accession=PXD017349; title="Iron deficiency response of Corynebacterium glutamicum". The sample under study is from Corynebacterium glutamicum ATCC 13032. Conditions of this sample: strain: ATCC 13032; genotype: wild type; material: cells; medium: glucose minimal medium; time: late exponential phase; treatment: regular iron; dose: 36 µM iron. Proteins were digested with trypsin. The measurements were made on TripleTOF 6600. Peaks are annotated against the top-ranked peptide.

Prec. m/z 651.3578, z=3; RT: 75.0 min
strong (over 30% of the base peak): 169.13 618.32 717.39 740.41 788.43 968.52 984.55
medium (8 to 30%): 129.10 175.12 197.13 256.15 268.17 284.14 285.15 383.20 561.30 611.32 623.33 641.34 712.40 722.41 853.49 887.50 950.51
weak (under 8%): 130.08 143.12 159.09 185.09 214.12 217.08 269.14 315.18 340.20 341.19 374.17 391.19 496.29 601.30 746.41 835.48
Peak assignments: 159.09: W immonium; 169.13: int(PV-CO); 175.12: y1; 197.13: int(PV); 217.08: int(SE); 268.17: int(PVA); 284.14: int(PW); 340.20: b4-H2O; 374.17: y3-NH3; 383.20: int(PWV); 391.19: y3; 496.29: int(PWVL); 561.30: y5; 601.30: y6-NH3; 618.32: y6; 623.33: b6-H2O; 641.34: b6; 717.39: y7; 740.41: b7; 788.43: y8; 835.48: b8-H2O; 853.49: b8; 887.50: y9; 950.51: b9-H2O; 968.52: b9; 984.55: y10
Top candidate: KAGTPWVLDPVAVGGLSER
Confidence: almost certain, 99%
Calculated monoisotopic mass: 1951.0527 Da
Explained intensity: 85%
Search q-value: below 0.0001
Protein match: Hydroxyethylthiazole kinase (thiM, Q8NQH0)
Protein's organism: Corynebacterium glutamicum
Precursor neutral mass: 1951.052 Da